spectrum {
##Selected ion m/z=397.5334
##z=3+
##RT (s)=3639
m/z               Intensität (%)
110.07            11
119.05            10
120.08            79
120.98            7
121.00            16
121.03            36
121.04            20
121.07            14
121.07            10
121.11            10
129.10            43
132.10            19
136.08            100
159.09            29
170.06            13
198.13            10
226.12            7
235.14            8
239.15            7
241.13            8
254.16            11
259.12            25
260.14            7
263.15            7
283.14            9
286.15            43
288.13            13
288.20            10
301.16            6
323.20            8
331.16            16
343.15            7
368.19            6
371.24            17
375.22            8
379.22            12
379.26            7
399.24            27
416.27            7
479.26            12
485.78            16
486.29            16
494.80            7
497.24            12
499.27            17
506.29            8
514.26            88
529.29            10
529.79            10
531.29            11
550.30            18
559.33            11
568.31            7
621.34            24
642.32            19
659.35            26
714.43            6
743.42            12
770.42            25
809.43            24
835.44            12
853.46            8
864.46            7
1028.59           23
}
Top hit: YYDKAFDRI, almost certain
Modified residues: none
Formula: C56H79N13O16
Error: +1.3 ppm
Intensity explained: 31%
Protein match: Eukaryotic translation initiation factor 3 subunit D (EIF3D, O15371)
Residues: 201-209
Taxon: Homo sapiens
Neutral mass: 1189.578 Da
Order taken from the database: F6-D7
Annotated peaks:
120.08,Imm-F
132.10,y1
136.08,Imm-Y
288.20,y2
375.22,y6^2
514.26,y8^2
550.30,y4
621.34,y5
864.46,y7

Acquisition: The sample derives from Homo sapiens. HLA class I immunopeptidomics of primary colorectal tumours was combined with matched RNA-seq. The aim was to find tumour-associated and aberrantly expressed tumour-specific antigens, and to test whether microsatellite-stable tumours are antigen poor compared with microsatellite-unstable ones. Each tumour gave one immunoprecipitation, injected twice. Experimental condition: material: primary tumor tissue (large intestine); clinical group: colorectal adenocarcinoma; extract: HLA class I peptides (W6/32 immunoprecipitation). Sample preparation did not include digestion with a protease. MS/MS acquired on Orbitrap Ascend.